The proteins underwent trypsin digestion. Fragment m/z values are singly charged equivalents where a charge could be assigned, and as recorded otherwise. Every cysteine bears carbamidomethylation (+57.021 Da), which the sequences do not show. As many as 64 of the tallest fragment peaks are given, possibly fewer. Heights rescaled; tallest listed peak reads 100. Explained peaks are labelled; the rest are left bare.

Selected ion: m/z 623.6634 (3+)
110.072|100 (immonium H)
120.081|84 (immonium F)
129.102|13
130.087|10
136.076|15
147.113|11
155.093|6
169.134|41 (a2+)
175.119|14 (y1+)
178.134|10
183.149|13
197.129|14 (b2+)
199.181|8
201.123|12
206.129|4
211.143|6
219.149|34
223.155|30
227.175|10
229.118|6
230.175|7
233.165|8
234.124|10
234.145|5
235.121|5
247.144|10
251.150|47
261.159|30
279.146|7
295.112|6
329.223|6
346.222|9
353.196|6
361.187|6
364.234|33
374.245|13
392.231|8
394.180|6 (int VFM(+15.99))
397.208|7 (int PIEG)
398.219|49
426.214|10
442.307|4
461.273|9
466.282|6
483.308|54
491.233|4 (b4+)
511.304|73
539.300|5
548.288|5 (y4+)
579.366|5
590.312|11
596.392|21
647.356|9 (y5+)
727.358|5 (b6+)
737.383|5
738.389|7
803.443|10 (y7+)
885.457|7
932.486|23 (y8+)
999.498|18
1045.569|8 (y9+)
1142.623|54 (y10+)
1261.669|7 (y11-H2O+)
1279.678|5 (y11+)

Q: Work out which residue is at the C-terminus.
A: Arginine, i.e. R.

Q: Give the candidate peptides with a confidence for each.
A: PVFM(+15.99)VHPIEGVVEMLR
Conf.: 98%
Other possibilities: n/a

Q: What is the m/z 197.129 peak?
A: m/z 197.129: b2+, the first 2 residues (PV), charge 1+.

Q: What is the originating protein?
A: Fatty acid synthase (SFRICE_016610, A0A2H1WN88, Spodoptera frugiperda), residues 2201 to 2216 (shared; other genes: 1).